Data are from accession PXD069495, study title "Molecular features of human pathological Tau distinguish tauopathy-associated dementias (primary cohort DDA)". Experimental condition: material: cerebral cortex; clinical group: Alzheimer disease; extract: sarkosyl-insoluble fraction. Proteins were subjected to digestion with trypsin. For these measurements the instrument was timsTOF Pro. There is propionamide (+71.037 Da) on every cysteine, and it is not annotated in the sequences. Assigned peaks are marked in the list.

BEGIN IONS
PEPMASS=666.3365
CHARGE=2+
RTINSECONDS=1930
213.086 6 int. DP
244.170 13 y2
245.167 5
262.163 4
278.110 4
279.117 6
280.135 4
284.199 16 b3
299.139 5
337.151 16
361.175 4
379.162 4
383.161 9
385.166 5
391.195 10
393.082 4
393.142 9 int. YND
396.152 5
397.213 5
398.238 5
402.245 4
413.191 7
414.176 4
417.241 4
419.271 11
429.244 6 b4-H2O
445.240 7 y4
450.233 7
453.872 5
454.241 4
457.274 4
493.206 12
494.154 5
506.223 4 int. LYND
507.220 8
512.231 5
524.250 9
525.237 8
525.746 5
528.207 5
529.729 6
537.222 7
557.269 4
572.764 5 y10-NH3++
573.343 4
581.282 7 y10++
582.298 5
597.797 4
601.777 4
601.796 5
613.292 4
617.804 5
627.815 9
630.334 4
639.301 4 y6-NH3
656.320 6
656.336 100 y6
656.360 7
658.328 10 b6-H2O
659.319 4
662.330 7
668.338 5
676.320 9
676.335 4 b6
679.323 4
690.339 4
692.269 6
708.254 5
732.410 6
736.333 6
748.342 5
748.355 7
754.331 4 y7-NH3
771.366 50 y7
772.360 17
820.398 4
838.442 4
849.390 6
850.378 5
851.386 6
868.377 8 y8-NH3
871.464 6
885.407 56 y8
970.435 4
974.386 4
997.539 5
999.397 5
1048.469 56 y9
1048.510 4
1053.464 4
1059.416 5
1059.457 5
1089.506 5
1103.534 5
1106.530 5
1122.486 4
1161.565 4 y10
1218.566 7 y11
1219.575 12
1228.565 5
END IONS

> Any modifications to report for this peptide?
No modification to report.

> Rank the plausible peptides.
LGLYNDPNSNPK (secure, 99%)

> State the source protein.
Electrogenic aspartate/glutamate antiporter SLC25A12, mitochondrial (SLC25A12, O75746), residues 44 to 55.

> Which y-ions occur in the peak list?
y2, y4, y6, y7, y8, y9, y10 and y11.

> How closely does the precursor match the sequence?
Expected m/z 666.3331; deviation +5.0 ppm.

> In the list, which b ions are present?
b3 and b6.